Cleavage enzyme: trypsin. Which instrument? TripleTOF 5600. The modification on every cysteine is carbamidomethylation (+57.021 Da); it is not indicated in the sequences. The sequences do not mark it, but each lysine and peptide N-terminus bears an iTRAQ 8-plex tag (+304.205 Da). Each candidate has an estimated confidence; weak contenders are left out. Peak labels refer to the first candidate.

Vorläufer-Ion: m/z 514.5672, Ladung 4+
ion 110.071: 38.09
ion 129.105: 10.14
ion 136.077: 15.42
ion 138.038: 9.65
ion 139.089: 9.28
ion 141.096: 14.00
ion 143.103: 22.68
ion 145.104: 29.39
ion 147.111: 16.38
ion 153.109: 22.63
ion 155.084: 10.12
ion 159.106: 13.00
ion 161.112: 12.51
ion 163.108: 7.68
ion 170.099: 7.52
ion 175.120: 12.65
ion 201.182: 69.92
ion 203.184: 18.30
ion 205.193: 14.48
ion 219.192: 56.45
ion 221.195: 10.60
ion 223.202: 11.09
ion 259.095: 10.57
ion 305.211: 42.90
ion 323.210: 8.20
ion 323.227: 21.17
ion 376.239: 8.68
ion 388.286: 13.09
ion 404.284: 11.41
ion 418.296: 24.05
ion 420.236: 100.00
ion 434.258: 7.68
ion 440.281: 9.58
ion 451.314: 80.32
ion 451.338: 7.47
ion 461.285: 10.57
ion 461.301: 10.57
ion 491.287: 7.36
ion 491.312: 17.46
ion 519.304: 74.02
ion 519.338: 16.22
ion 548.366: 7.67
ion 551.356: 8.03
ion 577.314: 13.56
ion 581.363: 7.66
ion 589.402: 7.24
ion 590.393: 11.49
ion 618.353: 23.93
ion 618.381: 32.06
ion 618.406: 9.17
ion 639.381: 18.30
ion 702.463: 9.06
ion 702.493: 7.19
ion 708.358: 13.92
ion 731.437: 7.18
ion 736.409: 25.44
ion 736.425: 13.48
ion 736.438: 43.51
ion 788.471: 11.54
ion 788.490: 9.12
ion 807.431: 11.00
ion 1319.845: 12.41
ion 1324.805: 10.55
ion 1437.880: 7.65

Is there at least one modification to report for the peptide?
No, none to report.

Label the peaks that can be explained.
y1 +K at 451.314, y3 +GM at 639.381, y4 +P at 736.438, y7 +GVK at 1324.805, y8 +L at 1437.880, b1 +D at 420.236, b2 +V at 519.304, b3 +V at 618.381, b5 +LG at 788.490, b7 +VK at 1319.845, a2 at 491.312, whole tag at 305.211

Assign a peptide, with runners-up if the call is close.
DVVLGVKPGMK
Chance of being right: 99%

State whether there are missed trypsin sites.
No, none.